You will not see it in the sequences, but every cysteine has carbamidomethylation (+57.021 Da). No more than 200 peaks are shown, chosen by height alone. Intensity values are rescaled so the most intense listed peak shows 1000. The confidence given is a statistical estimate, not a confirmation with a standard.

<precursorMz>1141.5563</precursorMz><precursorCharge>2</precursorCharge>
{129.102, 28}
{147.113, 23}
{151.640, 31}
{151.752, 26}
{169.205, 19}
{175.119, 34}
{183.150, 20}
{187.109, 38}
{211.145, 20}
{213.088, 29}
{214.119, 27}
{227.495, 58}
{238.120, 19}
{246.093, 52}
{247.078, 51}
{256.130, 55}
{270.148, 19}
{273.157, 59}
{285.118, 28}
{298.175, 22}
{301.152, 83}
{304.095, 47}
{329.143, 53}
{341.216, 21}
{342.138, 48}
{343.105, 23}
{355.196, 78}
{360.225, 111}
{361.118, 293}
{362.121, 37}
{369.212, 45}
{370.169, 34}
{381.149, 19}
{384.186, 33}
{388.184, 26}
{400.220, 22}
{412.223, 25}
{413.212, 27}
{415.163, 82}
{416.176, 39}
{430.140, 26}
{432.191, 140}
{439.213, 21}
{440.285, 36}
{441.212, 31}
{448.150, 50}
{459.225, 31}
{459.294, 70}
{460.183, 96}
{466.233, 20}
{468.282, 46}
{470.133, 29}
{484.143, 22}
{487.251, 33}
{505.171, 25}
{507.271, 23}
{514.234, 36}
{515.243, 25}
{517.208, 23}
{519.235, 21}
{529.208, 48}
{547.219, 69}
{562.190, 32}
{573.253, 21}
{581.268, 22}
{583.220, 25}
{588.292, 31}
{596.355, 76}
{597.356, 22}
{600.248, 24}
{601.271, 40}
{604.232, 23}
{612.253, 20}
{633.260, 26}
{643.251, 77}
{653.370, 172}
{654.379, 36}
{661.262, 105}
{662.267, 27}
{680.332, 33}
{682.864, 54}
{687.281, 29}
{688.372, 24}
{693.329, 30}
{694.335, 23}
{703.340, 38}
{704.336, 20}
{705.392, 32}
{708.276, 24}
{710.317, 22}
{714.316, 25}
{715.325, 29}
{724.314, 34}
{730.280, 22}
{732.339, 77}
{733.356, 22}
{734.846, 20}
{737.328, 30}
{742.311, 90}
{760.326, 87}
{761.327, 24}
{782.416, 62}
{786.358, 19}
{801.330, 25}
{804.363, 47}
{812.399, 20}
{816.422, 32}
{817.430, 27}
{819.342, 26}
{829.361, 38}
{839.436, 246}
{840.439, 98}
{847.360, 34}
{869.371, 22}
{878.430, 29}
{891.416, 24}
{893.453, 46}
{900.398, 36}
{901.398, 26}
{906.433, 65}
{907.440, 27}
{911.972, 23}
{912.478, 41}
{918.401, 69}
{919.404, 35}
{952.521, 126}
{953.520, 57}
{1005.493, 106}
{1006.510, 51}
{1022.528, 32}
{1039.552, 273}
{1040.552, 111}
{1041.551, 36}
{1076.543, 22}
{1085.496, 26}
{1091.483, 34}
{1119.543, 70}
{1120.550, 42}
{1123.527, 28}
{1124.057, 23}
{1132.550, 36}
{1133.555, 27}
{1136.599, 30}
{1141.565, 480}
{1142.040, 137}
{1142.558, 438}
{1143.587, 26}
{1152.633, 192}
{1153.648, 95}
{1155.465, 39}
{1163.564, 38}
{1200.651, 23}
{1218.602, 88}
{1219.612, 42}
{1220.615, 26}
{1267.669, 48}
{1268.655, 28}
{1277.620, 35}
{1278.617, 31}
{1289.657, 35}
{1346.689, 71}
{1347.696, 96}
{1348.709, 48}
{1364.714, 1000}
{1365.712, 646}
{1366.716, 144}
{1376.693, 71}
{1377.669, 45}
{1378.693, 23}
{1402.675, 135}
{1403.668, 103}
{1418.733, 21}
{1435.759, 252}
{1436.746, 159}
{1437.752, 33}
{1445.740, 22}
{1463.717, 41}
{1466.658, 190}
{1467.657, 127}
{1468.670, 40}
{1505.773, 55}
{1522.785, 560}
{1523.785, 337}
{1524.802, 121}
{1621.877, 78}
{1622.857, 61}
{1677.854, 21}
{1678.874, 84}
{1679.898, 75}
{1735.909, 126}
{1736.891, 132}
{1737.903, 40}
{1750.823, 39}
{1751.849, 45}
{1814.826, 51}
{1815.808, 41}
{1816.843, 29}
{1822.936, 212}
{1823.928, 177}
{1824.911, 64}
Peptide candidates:
* GGMDVSGGVSAPDISLGEGHVNVK: almost certain
PTMs: none
Molecular formula: C95H156N28O35S
Mass error: -1.2 ppm
Matched intensity: 59%
Cleavages seen: 20 of 23
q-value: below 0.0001
Protein's organism: Bos taurus
Order not fixed by the main ion series: G1-M3, N22-V23
Annotated peaks: 129.102 (y1-H2O), 147.113 (y1), 187.109 (int. VS), 213.088 (int. PD), 214.119 (int. VN), 238.120 (int. SAP-H2O), 246.093 (b3), 256.130 (int. SAP), 301.152 (int. VSGG), 304.095 (int. GMD), 343.105 (b4-H2O), 355.196 (int. VSAP), 360.225 (y3), 361.118 (b4), 362.121 (b4 isotope), 381.149 (int. GEGH), 432.191 (a5), 459.294 (y4), 460.183 (b5), 529.208 (b6-H2O), 547.219 (b6), 596.355 (y5), 597.356 (y5 isotope), 604.232 (b7), 643.251 (b8-H2O), 653.370 (y6), 654.379 (y6 isotope), 661.262 (b8), 662.267 (b8 isotope), 682.864 (y13^2), 732.339 (a9), 742.311 (b9-H2O), 760.326 (b9), 761.327 (b9 isotope), 782.416 (y7), 829.361 (b10-H2O), 839.436 (y8), 840.439 (y8 isotope), 847.360 (b10), 900.398 (b11-H2O), 901.398 (b11-H2O isotope), 911.972 (y19^2), 912.478 (y19^2 isotope), 918.401 (b11), 919.404 (b11 isotope), 952.521 (y9), 953.520 (y9 isotope), 1022.528 (y10-NH3), 1039.552 (y10), 1040.552 (y10 isotope), 1041.551 (y10 2nd isotope), 1132.550 (p-H2O^2), 1141.565 (p^2), 1152.633 (y11), 1267.669 (y12), 1346.689 (y13-H2O), 1347.696 (y13-NH3), 1348.709 (y13-NH3 isotope), 1364.714 (y13), 1365.712 (y13 isotope), 1366.716 (y13 2nd isotope), 1418.733 (y14-NH3), 1435.759 (y14), 1505.773 (y15-NH3), 1522.785 (y15), 1523.785 (y15 isotope), 1621.877 (y16), 1678.874 (y17), 1735.909 (y18), 1822.936 (y19), 1823.928 (y19 isotope)

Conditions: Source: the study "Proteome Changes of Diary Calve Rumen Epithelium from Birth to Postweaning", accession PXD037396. In terms of species, the sample is from Bos taurus. Digested with trypsin. Acquisition: HCD on Q Exactive HF.